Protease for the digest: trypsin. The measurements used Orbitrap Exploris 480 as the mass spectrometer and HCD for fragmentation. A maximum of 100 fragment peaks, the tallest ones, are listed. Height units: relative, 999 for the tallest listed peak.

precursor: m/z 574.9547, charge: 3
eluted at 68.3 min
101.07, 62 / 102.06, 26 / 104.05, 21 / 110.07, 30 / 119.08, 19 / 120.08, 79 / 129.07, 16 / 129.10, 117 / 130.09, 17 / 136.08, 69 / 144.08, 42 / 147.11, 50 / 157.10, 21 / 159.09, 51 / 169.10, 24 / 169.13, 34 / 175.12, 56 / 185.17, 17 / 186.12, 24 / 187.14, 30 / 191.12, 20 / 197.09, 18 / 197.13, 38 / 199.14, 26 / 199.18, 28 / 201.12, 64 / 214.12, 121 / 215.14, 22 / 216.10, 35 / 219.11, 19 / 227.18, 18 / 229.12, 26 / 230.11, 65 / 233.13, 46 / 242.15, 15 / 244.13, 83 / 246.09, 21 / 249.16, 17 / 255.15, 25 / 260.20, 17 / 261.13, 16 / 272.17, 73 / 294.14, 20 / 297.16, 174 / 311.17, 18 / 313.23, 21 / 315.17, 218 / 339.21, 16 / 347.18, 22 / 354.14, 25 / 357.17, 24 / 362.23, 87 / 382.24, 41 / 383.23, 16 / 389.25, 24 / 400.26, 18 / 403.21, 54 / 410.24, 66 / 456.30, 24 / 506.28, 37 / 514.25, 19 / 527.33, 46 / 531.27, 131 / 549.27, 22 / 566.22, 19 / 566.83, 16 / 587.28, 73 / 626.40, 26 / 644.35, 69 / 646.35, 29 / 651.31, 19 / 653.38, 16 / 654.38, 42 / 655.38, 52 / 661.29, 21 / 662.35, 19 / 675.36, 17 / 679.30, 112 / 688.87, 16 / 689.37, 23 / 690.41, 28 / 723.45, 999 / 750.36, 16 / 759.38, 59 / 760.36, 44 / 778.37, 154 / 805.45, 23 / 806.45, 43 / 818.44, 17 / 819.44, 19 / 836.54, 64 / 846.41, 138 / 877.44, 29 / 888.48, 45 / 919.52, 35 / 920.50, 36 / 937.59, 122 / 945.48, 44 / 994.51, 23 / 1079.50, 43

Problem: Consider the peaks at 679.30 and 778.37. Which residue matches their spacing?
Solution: Between the peaks lies a gap of 99.07, matching valine (V), for which the residue mass is 99.07.

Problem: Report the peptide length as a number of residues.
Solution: Residues: 15.

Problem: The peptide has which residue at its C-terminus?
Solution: R, that is, arginine.

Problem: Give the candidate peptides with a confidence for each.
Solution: ESHPDIVVSDIQMPR
Assignment confidence: near certain

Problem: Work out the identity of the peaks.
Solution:
778.37,b7
846.41,y7
531.27,y4
679.30,b6
272.17,y2
644.35,y5
101.07,imm Q
759.38,y6
175.12,y1
403.21,y3
945.48,y8
760.36,b7-H2O
1079.50,b10
110.07,imm H
877.44,b8
102.06,a1
354.14,b3
255.15,y2-NH3
661.29,b6-H2O
104.05,imm M
651.31,a6
566.22,b5
514.25,y4-NH3
Further peaks fit a co-eluting peptide: VNTLPVAAIPR (2+, m/z 575.85): b2 214.12, b3 315.17, y5 527.33, y6 626.40, y7 723.45, y8 836.54, y9 937.59